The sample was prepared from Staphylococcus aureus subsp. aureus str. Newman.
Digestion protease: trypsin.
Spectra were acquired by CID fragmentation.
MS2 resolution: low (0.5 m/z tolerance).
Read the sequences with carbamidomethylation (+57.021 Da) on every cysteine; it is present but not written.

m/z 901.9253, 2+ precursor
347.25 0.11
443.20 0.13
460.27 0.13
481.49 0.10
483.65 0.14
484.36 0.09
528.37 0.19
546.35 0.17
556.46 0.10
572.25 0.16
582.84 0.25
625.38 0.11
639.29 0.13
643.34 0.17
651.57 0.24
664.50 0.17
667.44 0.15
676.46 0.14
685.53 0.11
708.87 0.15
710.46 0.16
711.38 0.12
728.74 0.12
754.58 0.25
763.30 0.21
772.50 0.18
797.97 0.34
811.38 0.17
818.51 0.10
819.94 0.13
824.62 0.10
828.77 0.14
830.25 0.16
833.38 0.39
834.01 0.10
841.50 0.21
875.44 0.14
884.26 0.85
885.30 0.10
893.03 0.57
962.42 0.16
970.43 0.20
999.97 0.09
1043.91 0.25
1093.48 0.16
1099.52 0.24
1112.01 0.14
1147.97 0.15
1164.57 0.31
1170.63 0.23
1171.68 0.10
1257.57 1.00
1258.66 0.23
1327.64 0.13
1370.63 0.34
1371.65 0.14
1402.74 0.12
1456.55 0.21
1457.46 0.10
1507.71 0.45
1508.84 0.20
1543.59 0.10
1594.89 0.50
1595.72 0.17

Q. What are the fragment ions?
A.
347.25 y3
639.29 y5
710.46 y6
841.50 y7
970.43 y8
1099.52 y9
1170.63 y10
1257.57 y11
1370.63 y12
1507.71 y13
754.58 y13++
1594.89 y14
797.97 y14++
546.35 b5
833.38 b8
962.42 b9
1093.48 b10
1164.57 b11
1327.64 b12
1456.55 b13
1543.59 b14
772.50 b14++
528.37 b5-H2O
893.03 precursor-H2O++
1171.68 y10 13C
1258.66 y11 13C
1371.65 y12 13C
1457.46 b13 13C
1508.84 y13 13C
1595.72 y14 13C

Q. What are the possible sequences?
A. HASHLSAEEMAYESLK (99%)

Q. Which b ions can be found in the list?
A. b5, b8, b9, b10, b11, b12, b13 and b14.

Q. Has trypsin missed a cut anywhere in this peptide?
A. Missed cleavages: none.